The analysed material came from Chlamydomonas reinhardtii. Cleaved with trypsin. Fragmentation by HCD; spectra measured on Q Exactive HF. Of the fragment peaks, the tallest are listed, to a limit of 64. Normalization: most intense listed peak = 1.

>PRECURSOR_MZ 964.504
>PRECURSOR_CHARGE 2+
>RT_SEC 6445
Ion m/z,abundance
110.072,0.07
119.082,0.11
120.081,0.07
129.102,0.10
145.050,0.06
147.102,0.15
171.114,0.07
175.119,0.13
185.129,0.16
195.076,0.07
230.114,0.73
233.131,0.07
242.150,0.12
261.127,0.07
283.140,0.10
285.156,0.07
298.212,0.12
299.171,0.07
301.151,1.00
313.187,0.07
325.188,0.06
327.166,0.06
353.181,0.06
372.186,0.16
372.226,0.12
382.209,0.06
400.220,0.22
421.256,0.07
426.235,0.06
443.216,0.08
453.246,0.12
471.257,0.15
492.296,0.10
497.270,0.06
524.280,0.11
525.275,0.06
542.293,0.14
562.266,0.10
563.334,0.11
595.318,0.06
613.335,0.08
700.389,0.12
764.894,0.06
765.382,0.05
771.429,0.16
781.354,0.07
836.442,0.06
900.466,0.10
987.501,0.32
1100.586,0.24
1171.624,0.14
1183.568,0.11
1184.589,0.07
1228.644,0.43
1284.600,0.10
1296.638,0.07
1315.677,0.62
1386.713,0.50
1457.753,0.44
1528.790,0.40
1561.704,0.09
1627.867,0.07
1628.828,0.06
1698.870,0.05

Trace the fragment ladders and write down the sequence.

Charge 2+ and m/z 964.504 put the neutral mass of the precursor at 1926.993 Da.

y-ion series, C-terminus onward, starting at 19.018 (water plus a proton):
y1 175.119: +156.101 = R
y3 421.256: +246.137 = perhaps F + V (order unknown)
y4 492.296: +71.040 = A
y5 563.334: +71.038 = A
y6 700.389: +137.055 = H
y7 771.429: +71.040 = A
y8 900.466: +129.037 = E
y9 987.501: +87.035 = S
y10 1100.586: +113.085 = L/I
y11 1171.624: +71.038 = A
y12 1228.644: +57.020 = G
y13 1315.677: +87.033 = S
y14 1386.713: +71.036 = A
y15 1457.753: +71.040 = A
y16 1528.790: +71.037 = A
y17 1627.867: +99.077 = V
Between the last y ion and the whole peptide (MH+): 300.13 = perhaps H + Y, or N + W (order unknown)

b ladder, starting at 1.007 for a proton, read from the N-terminus:
b2 230.114: +229.107 = perhaps Q + T (order unknown)
b3 301.151: +71.037 = A
b4 400.220: +99.069 = V
b5 471.257: +71.037 = A
b6 542.293: +71.036 = A
b7 613.335: +71.042 = A

Putting the steps together: [229.107]AVAAASGALSEAHAA[246.137]R. This is not a full sequence. L stands for leucine or isoleucine, which have the same mass.

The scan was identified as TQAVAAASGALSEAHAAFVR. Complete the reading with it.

TQ accounts for the 229.107 gap (calc. 229.106).
FV accounts for the 246.137 gap (calc. 246.137).
Its calculated mass is 1926.991 Da, and the precursor gives 1926.993.

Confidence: almost certain
Annotated peaks:
y1: 175.119
y3: 421.256
y4: 492.296
y5: 563.334
y6: 700.389
y7: 771.429
y8: 900.466
y9: 987.501
y10: 1100.586
y11: 1171.624
y12: 1228.644
y13: 1315.677
y14: 1386.713
y15: 1457.753
y16: 1528.790
y16²⁺: 764.894
y17: 1627.867
b2: 230.114
b3: 301.151
b4: 400.220
b5: 471.257
b6: 542.293
b7: 613.335
b3-H2O: 283.140
b4-H2O: 382.209
b5-H2O: 453.246
b6-H2O: 524.280
b7-H2O: 595.318
a4: 372.226
int. AV: 171.114
int. AL: 185.129
int. AVA: 242.150
int. QAV: 299.171
int. AVAA: 313.187
H immonium: 110.072
F immonium: 120.081